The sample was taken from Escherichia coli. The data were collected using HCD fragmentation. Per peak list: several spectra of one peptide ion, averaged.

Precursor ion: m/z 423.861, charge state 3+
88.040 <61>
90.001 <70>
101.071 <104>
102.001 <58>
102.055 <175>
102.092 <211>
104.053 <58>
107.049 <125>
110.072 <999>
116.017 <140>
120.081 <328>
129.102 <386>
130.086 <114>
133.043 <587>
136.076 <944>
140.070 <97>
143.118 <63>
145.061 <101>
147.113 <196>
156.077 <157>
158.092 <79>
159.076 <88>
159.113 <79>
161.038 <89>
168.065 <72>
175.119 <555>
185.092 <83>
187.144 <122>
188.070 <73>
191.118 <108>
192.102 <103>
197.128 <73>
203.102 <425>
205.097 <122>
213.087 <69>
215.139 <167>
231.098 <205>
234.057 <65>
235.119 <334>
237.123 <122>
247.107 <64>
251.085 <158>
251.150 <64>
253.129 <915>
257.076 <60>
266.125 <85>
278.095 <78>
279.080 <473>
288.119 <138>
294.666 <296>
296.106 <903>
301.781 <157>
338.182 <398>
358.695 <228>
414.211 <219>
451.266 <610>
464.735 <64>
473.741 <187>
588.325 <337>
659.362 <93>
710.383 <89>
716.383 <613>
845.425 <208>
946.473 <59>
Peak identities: 175.119: y1, 338.182: y2, 451.266: y3, 588.325: y4, 294.666: y4++, 659.362: y5, 716.383: y6, 358.695: y6++, 845.425: y7, 946.473: y8, 473.741: y8++, 158.092: y1-NH3, 414.211: y7-H2O++, 464.735: y8-H2O++, 133.043: a1, 296.106: a2, 203.102: internal-TE-CO, 213.087: internal-TE-H2O, 231.098: internal-TE, 251.150: internal-HL, 266.125: internal-GAH, 288.119: internal-TEG, 102.055: immonium E, 110.072: immonium H, 136.076: immonium Y
Best hit: C[+57.0215]YTEGAHLYR
Confidence: very high, 99%
PTMs: carbamidomethylation on C1
Formula: C55H80N16O17S
Theoretical neutral mass: 1268.5608 Da
Intensity explained: 59%
Bonds covered: 8 of 9
Protein: Putative beta-xylosidase (yagH, P77713)
Position in protein: 183-192
Organism: Escherichia coli
Order not shown by the fragments: C1-Y2